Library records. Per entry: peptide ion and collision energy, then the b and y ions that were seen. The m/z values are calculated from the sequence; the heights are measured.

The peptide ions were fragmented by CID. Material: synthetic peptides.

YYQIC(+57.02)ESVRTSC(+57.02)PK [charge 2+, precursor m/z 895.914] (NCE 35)
327.13 9 b2
404.20 11 y3
424.23 1 y7++
455.19 30 b3
467.74 3 y8++
491.23 8 y4
532.26 1 y9++
568.28 8 b4
592.28 16 y5
600.28 4 b9++
612.28 14 y10++
650.80 4 b10++
668.82 26 y11++
694.32 5 b11++
728.31 6 b5
732.85 78 y12++
748.38 62 y6
774.33 3 b12++
814.38 38 y13++
822.86 4 b13++
847.45 19 y7
857.35 8 b6
934.48 52 y8
944.38 3 b7
1043.45 3 b8
1063.52 34 y9
1199.55 25 b9
1223.55 100 y10
1300.60 12 b10
1336.63 42 y11
1387.63 19 b11
1464.69 8 y12
1547.66 77 b12
1627.76 1 y13
1644.71 1 b13

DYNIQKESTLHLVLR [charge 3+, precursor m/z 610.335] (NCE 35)
175.12 2 y1
194.14 1 y3++
279.10 12 b2
288.20 8 y2
319.21 39 y5++
375.75 11 y6++
381.69 1 b6++
387.27 39 y3
393.14 23 b3
426.28 6 y7++
446.21 2 b7++
469.79 26 y8++
489.73 2 b8++
500.36 92 y4
506.22 18 b4
534.31 22 y9++
540.25 1 b9++
598.36 30 y10++
634.28 6 b5
637.41 84 y5
662.39 24 y11++
665.33 26 b11++
718.93 65 y12++
721.87 11 b12++
750.50 14 y6
762.38 3 b6
771.40 8 b13++
775.95 100 y13++
827.94 7 b14++
851.55 6 y7
857.49 2 y14++
891.42 13 b7
938.58 14 y8
978.45 3 b8
1067.62 13 y9
1079.50 9 b9
1192.58 12 b10
1195.72 4 y10
1323.77 1 y11
1329.64 1 b11

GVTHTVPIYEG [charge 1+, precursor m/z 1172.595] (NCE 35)
395.20 1 b4
481.23 1 y4
496.25 18 b5
578.28 25 y5
595.32 100 b6
677.35 14 y6
692.37 4 b7
778.40 1 y7
805.46 22 b8
915.46 20 y8
968.52 37 b9
1016.50 13 y9
1097.56 89 b10
1115.57 1 y10

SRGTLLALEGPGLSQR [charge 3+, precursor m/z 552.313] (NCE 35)
175.12 2 y1
244.14 1 b2
280.66 1 y5++
301.16 1 b3
303.18 9 y2
314.69 1 b6++
329.19 64 y6++
350.21 9 b7++
357.70 61 y7++
390.21 51 y3
402.21 1 b4
406.75 43 b8++
422.22 17 y8++
471.27 69 b9++
478.76 19 y9++
499.79 83 b10++
503.29 14 y4
514.28 6 y10++
515.29 3 b5
560.32 12 y5
570.82 1 y11++
576.82 18 b12++
628.38 11 b6
633.36 84 b13++
657.37 100 y6
676.88 24 b14++
677.89 3 y13++
699.41 33 b7
706.40 1 y14++
714.39 91 y7
740.91 13 b15++
784.45 1 y15++
812.50 15 b8
843.43 29 y8
941.54 27 b9
956.52 2 y9
998.56 26 b10
1027.55 1 y10
1152.64 1 b12